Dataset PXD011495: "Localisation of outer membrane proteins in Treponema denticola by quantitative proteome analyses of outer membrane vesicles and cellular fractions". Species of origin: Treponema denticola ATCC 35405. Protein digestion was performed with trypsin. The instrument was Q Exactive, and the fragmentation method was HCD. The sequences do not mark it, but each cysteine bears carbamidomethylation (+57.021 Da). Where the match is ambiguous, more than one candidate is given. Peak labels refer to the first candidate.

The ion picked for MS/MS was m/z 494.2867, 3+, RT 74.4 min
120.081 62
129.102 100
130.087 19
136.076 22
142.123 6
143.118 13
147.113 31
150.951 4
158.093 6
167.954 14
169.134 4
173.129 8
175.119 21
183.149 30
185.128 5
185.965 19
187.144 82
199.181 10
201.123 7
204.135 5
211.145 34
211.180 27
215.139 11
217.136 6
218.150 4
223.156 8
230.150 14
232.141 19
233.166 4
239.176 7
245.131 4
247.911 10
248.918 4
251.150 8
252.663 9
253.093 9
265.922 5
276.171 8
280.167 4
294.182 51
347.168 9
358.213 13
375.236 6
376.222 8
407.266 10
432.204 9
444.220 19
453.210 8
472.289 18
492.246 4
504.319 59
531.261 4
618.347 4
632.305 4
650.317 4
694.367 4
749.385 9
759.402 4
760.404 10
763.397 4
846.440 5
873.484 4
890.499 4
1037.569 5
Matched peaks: y1 +K 147.113, y2 +F 294.182, y3 +L 407.266, y3^2 204.135, y4 +P 504.319, y4^2 252.663, y8 890.499, y9 +F 1037.569, b2 +TL 215.139, y1-H2O 129.102, y1-NH3 130.087, y2-H2O 276.171, b8-H2O 846.440, a2 187.144, PLF internal 358.213, TKFD internal 492.246, imm F 120.081
Call: TLTKFDTGIPLFK (almost certain)
Chemical formula: C71H113N15O19
Error: +3.1 ppm
Matched intensity: 51%
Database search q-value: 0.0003
Protein: GMP synthase [glutamine-hydrolyzing] (guaA, Q73LZ4)
Protein's organism: Treponema denticola